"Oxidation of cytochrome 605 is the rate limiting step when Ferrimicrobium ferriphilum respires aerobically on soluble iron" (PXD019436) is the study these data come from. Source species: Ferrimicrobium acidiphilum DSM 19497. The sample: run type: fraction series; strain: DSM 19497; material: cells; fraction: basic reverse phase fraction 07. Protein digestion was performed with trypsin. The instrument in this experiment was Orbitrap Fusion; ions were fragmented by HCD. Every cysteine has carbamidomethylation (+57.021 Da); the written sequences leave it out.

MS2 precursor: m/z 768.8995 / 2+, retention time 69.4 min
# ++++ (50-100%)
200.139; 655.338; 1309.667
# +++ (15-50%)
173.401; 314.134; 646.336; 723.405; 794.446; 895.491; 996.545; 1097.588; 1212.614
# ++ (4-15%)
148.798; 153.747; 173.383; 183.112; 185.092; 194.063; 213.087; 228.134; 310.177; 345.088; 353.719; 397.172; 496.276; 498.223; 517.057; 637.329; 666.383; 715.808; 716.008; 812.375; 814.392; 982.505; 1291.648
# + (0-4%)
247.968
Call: unassigned